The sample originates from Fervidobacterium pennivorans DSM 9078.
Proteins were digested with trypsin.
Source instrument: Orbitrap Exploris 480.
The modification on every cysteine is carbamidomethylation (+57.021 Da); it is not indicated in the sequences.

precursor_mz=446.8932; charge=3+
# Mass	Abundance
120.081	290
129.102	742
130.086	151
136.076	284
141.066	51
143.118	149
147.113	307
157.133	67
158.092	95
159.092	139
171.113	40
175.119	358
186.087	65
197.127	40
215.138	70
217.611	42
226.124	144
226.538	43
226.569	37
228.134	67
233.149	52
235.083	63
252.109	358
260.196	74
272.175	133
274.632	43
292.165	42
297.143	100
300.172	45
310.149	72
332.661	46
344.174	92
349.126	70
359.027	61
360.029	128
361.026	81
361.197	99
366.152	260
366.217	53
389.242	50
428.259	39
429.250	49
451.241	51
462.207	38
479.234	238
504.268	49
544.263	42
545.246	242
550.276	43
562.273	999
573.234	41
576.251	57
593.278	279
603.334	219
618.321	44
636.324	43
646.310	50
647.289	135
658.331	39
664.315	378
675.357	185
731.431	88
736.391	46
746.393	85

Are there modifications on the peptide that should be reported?
No modifications to list.

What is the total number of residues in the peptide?
Residue count: 11.

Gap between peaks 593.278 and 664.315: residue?
Gap: 71.037 | Match: alanine (A) | Residue mass: 71.037

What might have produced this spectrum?
NHNINALNSWR 99%

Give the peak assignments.
175.119 (y1); 361.197 (y2); 562.273 (y4); 675.357 (y5); 746.393 (y6); 252.109 (b2); 366.152 (b3); 479.234 (b4); 593.278 (b5); 297.143 (b5²⁺); 664.315 (b6); 332.661 (b6²⁺); 158.092 (y1-NH3); 344.174 (y2-NH3); 544.263 (y4-H2O); 545.246 (y4-NH3); 658.331 (y5-NH3); 235.083 (b2-NH3); 349.126 (b3-NH3); 462.207 (b4-NH3); 576.251 (b5-NH3); 646.310 (b6-H2O); 647.289 (b6-NH3); 451.241 (a4); 636.324 (a6); 186.087 (internal NA); 228.134 (internal NI); 159.092 (immonium W)

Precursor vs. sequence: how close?
That is an error of -0.8 ppm, since the calculated m/z is 446.8936.

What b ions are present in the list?
b2, b3, b4, b5 and b6.

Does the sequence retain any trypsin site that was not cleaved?
Missed sites: 0.

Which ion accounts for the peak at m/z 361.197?
Ion y2 is the peak at m/z 361.197: the last 2 residues (WR), charge 1+.